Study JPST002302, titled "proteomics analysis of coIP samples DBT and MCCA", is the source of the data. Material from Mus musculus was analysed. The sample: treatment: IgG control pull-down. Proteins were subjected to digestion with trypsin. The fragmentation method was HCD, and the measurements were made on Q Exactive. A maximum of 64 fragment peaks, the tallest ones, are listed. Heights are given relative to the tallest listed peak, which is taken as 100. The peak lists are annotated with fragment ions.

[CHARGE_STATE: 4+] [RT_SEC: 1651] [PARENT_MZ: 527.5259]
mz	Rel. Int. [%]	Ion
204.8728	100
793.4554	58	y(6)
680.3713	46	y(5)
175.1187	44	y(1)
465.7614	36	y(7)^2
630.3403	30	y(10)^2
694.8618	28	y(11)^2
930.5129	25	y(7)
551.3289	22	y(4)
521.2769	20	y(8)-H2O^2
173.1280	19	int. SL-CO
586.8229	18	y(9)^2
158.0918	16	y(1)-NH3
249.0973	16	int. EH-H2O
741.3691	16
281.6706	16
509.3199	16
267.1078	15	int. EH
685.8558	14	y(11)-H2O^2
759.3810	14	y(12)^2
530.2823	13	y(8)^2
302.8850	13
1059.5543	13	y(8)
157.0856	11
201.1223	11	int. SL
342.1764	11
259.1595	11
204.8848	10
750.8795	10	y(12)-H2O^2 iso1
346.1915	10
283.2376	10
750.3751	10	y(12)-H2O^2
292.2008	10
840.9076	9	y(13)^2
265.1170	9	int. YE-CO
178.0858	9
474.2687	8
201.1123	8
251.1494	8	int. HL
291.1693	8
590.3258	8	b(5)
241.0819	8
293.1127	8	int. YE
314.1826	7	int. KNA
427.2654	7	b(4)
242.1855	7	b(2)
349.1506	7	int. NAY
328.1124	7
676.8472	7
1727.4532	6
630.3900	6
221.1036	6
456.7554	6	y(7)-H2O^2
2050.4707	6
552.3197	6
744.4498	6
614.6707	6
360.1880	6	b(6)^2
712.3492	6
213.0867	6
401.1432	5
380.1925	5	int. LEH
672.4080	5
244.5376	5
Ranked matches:
  LKNAYEESLEHLETFKR	0.99
Chemical formula: C94H147N25O30; Theoretical neutral mass: 2106.0746 Da; Share of listed intensity explained: 61%; Cleavages seen: 12 of 16; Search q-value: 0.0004; Neutral mass: 2106.074 Da; Stretches of unproven order: L1-K2, N3-A4, T14-K16